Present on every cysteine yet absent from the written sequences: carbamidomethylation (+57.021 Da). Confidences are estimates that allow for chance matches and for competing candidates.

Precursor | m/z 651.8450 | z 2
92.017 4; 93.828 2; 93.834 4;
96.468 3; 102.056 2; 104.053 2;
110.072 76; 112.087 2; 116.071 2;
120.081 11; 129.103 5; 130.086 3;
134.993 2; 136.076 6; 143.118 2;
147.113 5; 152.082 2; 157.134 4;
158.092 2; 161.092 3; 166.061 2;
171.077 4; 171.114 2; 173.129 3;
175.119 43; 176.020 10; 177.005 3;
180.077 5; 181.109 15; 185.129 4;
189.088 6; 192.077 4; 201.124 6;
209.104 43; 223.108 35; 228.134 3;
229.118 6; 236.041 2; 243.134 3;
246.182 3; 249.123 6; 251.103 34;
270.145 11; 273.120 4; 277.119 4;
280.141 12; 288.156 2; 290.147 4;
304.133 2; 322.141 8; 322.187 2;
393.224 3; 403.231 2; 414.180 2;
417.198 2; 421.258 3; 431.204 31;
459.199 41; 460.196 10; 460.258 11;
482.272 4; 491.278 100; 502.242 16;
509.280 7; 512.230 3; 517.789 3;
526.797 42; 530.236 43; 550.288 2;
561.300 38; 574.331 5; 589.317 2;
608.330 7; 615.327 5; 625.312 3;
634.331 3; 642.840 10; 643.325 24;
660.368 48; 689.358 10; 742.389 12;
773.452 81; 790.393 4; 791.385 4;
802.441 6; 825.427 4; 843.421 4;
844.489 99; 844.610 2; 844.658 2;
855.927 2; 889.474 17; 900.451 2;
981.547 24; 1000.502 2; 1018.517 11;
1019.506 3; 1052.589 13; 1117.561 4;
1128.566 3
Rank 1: SYAHALVTGIDR (confidence 0.99)
Calculated monoisotopic mass: 1301.6728 Da
Precursor mass error: +2.0 ppm
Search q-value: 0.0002
Protein: Large ribosomal subunit protein eL27 (WBGene00281659, A0A2A6BIG3)
Protein positions: 559-570
Organism: Pristionchus pacificus
Neutral mass: 1301.675 Da
Order not fixed by the main ion series: T8-G9
Identified fragments:
imm H: 110.072
imm R-NH3: 112.087
imm Y: 136.076
int GI-CO: 143.118
int AL-CO: 157.134
y1-NH3: 158.092
int GI: 171.114
int VT-CO: 173.129
y1: 175.119
int AH-CO: 181.109
int AL: 185.129
int VT: 201.124
int AH: 209.104
a2: 223.108
int ID: 229.118
b2: 251.103
y2-NH3: 273.120
int AHA: 280.141
y2: 290.147
b3-H2O: 304.133
b3: 322.141
int HAL: 322.187
int AHAL: 393.224
y3: 403.231
int HALV: 421.258
a4: 431.204
b4: 459.199
y9-H2O++: 482.272
y9++: 491.278
a5: 502.242
b5-H2O: 512.230
y10-H2O++: 517.789
y10++: 526.797
b5: 530.236
y5: 561.300
y11++: 608.330
a6: 615.327
b6-H2O: 625.312
precursor-H2O++: 642.840
b6: 643.325
y6: 660.368
b7: 742.389
y7: 773.452
b8-H2O: 825.427
y8: 844.489
b9: 900.451
y9: 981.547
y10: 1052.589
b11: 1128.566

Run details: The study covers Caenorhabditis briggsae and Pristionchus pacificus. Gravid adult lysate immunoprecipitation; short SDS-PAGE run, in-gel trypsin digestion, StageTip desalting; nano-LC C18 94 min gradient on Q Exactive Plus, top 10 data-dependent acquisition, label-free quantification with MaxQuant. Recorded for this sample: material: whole animals (gravid adults); genotype: wild type; treatment: IgG control (rabbit IgG); time: adult; extract: immunoprecipitation. Cleaved with trypsin. Fragmentation by HCD; spectra measured on Q Exactive Plus.